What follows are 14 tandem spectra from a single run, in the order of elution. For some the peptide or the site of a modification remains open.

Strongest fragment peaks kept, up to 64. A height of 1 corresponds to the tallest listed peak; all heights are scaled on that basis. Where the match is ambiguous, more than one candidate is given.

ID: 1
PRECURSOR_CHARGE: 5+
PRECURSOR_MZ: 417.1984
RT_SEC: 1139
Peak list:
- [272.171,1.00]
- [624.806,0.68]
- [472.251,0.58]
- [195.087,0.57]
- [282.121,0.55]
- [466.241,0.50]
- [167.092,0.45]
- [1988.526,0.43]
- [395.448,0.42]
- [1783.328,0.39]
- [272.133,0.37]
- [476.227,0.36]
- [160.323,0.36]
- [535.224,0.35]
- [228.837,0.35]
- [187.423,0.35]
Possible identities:
* SGHFVEVDRHDGHHAEPR (confidence 60%)
Observed mass: 2080.956 Da
Explained peaks: y2 (272.171), b3 (282.121), y4 (472.251)

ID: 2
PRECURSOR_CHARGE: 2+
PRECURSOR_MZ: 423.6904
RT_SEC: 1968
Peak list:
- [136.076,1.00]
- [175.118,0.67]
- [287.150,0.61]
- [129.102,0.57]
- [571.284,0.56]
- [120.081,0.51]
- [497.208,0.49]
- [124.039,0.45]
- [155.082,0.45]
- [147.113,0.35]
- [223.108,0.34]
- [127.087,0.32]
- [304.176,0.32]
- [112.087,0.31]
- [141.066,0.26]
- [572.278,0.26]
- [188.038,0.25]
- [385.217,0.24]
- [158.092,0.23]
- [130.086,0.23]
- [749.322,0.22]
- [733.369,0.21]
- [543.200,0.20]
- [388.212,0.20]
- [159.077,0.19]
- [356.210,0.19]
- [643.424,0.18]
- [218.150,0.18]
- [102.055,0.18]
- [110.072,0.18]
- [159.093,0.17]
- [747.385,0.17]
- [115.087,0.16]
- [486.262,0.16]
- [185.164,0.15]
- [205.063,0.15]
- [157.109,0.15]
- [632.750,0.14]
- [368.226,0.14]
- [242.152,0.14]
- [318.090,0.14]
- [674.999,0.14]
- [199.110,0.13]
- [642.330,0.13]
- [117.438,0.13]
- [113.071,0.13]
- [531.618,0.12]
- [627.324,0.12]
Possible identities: no reliable match
Observed mass: 845.366 Da

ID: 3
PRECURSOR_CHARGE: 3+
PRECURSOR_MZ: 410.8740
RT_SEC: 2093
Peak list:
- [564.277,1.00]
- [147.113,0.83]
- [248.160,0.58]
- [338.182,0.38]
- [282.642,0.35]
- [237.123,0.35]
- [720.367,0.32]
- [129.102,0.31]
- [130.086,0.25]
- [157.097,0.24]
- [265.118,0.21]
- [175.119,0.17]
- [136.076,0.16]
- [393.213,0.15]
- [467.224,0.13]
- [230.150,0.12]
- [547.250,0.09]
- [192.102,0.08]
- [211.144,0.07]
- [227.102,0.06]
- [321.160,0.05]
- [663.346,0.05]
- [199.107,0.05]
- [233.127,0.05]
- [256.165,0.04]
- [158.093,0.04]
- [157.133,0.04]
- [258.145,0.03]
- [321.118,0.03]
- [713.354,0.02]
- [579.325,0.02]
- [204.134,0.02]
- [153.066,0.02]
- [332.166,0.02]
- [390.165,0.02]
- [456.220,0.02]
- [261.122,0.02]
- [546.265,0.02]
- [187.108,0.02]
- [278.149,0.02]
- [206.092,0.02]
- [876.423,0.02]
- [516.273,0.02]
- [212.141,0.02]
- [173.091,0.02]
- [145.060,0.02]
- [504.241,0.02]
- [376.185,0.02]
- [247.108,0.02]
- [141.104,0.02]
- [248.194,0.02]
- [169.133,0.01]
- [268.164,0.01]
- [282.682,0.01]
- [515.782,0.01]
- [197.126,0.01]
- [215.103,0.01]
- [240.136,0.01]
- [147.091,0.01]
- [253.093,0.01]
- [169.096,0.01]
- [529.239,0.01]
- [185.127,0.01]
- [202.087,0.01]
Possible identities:
* SGLPYASVHDGK (confidence 70%)
Observed mass: 1229.600 Da
Explained peaks: y1-H2O (129.102), y1-NH3 (130.086), Y immonium (136.076), b2 (145.060), y1 (147.113), y2-NH3 (187.108), y2 (204.134), a3 (230.150), b3-H2O (240.136), b3 (258.145), internal GLP (268.164), y5²⁺ (278.149), y4 (456.220), y7 (713.354), y8 (876.423)

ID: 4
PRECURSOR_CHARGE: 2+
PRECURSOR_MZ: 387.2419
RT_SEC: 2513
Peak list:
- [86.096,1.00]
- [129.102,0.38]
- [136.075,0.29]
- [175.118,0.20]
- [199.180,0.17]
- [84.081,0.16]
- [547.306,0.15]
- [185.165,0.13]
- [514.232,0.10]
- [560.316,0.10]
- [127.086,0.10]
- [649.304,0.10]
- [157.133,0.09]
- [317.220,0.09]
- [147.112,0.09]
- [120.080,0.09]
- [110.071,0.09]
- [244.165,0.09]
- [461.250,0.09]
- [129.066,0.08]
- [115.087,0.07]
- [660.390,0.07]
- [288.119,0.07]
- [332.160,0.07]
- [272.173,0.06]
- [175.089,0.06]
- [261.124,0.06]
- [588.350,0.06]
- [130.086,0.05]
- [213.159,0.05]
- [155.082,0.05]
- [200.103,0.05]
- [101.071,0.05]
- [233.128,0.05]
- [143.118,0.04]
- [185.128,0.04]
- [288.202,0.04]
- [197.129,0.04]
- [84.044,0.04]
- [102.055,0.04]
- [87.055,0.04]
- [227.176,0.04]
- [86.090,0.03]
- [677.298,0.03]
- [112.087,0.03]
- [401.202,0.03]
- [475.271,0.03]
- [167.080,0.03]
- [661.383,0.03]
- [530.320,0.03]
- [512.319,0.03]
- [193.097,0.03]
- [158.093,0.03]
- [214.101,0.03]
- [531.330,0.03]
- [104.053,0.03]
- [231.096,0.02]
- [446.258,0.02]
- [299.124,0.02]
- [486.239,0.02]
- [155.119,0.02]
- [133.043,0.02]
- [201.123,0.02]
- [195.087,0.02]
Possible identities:
* LLTEGLK (confidence 80%)
Observed mass: 772.469 Da
Explained peaks: E-H2O immonium (84.044), K-NH3 immonium (84.081), L/I immonium (86.096), E immonium (102.055), y1-H2O (129.102), y1-NH3 (130.086), y1 (147.112), a2 (199.180), b2 (227.176), internal TEG (288.119), y3 (317.220), internal LTEG (401.202), y4 (446.258), y5 (547.306), y6 (660.390)

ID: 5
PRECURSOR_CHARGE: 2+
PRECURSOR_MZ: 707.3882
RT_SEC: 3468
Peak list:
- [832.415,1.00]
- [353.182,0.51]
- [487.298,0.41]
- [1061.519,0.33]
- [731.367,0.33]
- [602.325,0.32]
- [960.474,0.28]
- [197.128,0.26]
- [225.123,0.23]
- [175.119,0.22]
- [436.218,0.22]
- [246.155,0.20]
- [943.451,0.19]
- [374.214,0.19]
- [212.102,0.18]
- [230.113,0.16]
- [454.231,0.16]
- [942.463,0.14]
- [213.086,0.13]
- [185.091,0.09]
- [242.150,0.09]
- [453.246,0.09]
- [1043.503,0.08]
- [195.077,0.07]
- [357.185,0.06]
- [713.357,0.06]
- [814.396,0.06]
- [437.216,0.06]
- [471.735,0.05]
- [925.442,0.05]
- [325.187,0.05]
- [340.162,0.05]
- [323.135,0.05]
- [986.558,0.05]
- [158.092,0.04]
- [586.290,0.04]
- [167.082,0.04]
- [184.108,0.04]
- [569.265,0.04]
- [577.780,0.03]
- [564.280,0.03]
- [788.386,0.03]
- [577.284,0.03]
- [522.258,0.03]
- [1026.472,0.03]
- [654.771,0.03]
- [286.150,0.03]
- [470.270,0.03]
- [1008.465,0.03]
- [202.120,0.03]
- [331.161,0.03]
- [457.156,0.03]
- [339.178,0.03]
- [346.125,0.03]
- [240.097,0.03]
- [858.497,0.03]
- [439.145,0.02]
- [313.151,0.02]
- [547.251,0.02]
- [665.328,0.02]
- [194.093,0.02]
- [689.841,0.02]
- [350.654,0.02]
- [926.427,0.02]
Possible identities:
* AVEQGAQVTLIER (confidence 30%)
* M(ox)PRERQQLLAR (confidence 10%)
Different peptides fit this precursor.
Observed mass: 1412.762 Da
Explained peaks, taking the likeliest candidate: y1-NH3 (158.092), y1 (175.119), y2-H2O (286.150), y7 (858.497), y9 (986.558)

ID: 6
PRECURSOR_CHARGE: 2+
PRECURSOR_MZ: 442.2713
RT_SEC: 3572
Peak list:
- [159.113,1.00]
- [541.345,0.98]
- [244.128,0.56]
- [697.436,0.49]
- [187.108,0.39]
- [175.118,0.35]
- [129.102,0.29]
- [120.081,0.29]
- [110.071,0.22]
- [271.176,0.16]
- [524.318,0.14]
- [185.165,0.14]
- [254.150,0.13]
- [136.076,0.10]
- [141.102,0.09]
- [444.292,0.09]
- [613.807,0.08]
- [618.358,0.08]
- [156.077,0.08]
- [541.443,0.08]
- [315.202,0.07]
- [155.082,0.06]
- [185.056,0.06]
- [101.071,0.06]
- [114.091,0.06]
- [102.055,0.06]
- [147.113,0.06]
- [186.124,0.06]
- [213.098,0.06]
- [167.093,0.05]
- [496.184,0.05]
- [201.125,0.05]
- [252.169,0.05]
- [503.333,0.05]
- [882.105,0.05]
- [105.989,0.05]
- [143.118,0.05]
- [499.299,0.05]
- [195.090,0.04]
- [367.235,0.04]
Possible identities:
* SVGVPGVLR (confidence 85%)
Molecular formula: C39H70N12O11
Theoretical neutral mass: 882.5287 Da
Observed mass: 882.528 Da
Order not shown by the fragments: S1-V2, G6-L8
Explained peaks: internal PG (155.082), a2 (159.113), y1 (175.118), b2 (187.108), b3 (244.128), internal GVP (254.150), y5²⁺ (271.176), internal PGVL (367.235), y4 (444.292), y5-NH3 (524.318), y5 (541.345), y7 (697.436)

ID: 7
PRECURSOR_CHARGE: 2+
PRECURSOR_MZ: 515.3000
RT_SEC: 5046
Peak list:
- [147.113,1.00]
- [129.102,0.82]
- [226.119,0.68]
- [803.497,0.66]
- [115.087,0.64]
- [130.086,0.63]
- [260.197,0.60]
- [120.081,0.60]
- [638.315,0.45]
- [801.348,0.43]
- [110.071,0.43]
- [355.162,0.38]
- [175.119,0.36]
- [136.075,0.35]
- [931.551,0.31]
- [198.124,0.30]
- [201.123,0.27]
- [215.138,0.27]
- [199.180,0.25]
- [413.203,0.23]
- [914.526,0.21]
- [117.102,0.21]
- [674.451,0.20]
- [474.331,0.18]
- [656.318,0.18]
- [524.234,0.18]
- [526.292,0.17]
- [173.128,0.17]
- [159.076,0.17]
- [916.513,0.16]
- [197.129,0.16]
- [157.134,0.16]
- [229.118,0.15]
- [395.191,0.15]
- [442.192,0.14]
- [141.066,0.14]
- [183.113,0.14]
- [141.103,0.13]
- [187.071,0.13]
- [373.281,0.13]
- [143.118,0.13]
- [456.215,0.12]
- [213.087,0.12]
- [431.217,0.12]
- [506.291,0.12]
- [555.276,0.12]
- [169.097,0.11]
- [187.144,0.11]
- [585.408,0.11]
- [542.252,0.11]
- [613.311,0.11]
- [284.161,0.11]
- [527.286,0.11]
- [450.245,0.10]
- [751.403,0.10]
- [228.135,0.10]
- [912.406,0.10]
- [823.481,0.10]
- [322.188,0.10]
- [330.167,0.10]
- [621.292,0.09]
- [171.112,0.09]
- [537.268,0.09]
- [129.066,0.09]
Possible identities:
* LDSELLALR (confidence 50%)
Observed mass: 1028.585 Da
Explained peaks: y1 (175.119), a2 (201.123), b2 (229.118), y8-NH3²⁺ (450.245), precursor-H2O²⁺ (506.291), y5 (585.408), y8 (916.513)

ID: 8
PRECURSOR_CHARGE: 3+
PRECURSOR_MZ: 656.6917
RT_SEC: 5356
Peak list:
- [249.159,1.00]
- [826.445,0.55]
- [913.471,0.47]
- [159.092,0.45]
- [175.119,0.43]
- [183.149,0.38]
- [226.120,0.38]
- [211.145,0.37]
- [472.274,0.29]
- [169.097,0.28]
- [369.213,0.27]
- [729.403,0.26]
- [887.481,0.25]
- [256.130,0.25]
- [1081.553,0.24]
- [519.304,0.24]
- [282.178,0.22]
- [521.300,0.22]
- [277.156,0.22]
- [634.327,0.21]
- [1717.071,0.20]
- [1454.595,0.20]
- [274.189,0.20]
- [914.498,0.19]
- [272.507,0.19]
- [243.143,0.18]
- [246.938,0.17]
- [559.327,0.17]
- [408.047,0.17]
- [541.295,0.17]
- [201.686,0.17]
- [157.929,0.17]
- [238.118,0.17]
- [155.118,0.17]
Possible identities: unidentified
Observed mass: 1967.053 Da

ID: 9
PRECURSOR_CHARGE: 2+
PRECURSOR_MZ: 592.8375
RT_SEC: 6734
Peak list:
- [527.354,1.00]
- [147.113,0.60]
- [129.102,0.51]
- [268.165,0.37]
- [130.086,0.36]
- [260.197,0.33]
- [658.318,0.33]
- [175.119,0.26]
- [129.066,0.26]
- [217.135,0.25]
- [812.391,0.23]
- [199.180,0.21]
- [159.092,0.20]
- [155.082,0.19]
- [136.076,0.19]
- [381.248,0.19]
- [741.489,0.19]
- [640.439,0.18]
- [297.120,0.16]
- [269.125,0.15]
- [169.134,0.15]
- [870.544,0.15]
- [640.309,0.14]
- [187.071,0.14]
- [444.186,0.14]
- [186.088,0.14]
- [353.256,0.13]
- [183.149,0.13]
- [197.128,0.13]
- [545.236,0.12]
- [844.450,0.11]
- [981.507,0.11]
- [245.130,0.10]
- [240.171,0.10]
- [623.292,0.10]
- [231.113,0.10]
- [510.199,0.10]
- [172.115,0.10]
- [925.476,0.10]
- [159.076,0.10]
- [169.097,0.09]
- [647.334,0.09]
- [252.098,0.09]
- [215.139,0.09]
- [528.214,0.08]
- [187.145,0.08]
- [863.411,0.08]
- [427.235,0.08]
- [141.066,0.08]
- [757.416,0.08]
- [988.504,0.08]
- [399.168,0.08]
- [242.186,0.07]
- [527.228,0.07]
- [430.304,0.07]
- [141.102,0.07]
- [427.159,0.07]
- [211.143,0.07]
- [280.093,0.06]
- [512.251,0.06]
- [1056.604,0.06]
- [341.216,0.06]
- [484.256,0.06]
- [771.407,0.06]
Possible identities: unassigned
Observed mass: 1183.660 Da

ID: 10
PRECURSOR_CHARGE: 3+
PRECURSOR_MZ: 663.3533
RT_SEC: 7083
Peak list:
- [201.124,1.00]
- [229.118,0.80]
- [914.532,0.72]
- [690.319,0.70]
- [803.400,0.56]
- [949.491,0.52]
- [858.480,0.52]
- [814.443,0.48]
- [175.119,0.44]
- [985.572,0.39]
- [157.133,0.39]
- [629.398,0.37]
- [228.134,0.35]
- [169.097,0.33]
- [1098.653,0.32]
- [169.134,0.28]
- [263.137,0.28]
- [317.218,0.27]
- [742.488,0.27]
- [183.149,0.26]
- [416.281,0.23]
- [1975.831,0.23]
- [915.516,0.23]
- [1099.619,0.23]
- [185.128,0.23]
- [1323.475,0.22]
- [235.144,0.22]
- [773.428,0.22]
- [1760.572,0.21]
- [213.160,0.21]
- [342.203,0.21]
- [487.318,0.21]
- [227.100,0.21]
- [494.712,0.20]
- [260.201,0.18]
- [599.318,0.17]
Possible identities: no peptide assigned
Observed mass: 1987.038 Da

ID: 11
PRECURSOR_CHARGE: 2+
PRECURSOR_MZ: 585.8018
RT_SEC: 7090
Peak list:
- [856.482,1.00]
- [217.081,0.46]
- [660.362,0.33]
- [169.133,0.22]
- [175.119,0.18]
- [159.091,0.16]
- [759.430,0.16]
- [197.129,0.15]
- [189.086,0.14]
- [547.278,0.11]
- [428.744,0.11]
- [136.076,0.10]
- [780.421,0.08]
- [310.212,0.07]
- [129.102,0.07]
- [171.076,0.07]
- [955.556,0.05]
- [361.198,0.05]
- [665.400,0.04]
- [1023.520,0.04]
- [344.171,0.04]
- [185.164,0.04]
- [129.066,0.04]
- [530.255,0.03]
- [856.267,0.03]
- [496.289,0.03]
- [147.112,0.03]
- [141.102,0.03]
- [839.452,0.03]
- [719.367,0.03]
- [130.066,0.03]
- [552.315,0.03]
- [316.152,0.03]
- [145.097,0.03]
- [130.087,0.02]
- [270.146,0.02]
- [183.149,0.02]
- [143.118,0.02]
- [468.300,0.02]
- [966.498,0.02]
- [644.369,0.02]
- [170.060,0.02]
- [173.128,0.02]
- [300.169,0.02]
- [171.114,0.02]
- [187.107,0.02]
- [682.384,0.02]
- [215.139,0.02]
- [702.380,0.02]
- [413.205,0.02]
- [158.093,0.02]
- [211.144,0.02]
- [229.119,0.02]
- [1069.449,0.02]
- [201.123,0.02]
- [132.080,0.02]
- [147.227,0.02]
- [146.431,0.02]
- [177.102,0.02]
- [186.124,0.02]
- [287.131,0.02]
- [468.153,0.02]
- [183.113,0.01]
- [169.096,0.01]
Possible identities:
* FGWDLTLYR (confidence 95%)
Molecular formula: C57H79N13O14
Theoretical neutral mass: 1169.5869 Da
Observed mass: 1169.589 Da
Order not shown by the fragments: T6-Y8
Explained peaks: Y immonium (136.076), y1-NH3 (158.093), W immonium (159.091), y1 (175.119), a2 (177.102), y4 (552.315), y5 (665.400), y6 (780.421), y7 (966.498), y8 (1023.520)
Looks chimeric with: TDVPVLWWR (2+, m/z 586.32): b2 (217.081), b3 (316.152), y2 (361.198), b4 (413.205), y3 (547.278), y4 (660.362), y5 (759.430), y6 (856.482), y7 (955.556)

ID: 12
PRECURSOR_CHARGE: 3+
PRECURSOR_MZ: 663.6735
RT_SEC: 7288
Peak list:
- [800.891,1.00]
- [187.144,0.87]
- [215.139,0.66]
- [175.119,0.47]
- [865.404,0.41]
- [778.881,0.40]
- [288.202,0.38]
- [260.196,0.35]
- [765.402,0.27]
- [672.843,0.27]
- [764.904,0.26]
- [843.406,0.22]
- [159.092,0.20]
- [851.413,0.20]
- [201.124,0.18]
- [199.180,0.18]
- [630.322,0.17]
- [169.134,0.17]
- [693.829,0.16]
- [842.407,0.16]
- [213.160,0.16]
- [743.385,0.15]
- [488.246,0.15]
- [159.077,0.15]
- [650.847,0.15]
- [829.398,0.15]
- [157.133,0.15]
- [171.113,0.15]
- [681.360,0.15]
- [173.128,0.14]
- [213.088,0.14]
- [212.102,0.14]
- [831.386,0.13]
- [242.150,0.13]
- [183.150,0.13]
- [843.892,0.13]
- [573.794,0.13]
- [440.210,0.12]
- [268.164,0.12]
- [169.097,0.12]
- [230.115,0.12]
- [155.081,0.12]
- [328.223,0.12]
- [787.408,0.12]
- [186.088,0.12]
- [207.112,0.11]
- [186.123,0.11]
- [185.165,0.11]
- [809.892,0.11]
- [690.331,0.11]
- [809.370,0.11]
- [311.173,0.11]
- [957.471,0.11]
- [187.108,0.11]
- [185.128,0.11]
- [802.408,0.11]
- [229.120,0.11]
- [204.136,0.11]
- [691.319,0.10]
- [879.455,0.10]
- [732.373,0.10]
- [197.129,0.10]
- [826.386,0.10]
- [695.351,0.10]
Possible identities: unidentified
Observed mass: 1987.999 Da

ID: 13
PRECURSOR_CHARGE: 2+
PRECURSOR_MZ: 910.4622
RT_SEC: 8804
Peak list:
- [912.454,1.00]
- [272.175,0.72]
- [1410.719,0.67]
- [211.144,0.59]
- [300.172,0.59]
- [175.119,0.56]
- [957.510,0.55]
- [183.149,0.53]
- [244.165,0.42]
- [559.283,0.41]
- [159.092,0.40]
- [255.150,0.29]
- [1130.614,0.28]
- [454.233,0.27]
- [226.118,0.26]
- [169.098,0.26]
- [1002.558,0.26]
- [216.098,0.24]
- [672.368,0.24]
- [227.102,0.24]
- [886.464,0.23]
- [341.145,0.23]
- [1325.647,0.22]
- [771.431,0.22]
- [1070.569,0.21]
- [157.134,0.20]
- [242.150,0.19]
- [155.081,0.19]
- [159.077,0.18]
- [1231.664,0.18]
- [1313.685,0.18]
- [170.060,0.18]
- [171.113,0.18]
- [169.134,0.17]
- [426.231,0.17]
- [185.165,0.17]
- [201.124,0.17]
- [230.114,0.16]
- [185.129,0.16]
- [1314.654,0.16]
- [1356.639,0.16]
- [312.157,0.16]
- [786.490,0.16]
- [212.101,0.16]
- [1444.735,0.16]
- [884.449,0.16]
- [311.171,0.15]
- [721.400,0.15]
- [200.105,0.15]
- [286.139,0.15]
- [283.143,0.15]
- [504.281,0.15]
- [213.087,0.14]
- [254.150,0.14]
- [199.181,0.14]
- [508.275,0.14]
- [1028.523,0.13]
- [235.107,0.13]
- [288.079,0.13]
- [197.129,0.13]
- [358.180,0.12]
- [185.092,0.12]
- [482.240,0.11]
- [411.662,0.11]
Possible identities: unknown
Observed mass: 1818.910 Da

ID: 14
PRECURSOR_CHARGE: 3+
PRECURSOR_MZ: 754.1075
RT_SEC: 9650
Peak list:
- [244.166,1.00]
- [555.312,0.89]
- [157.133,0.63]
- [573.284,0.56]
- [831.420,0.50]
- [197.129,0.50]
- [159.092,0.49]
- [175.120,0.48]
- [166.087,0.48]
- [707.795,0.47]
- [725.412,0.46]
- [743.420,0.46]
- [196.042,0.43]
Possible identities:
* VKVEVNWLIALAQAGLPDVPK (confidence 50%)
Observed mass: 2259.301 Da
Explained peaks: W immonium (159.092), y2 (244.166), y5 (555.312), y7 (725.412)

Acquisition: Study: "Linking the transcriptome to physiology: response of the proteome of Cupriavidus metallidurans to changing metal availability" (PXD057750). Biological source: Cupriavidus metallidurans CH34. The sample: medium: Tris-buffered mineral salt medium with sodium gluconate. Digestion was done with trypsin. Note that the data were acquired on Orbitrap Exploris 480 with HCD fragmentation.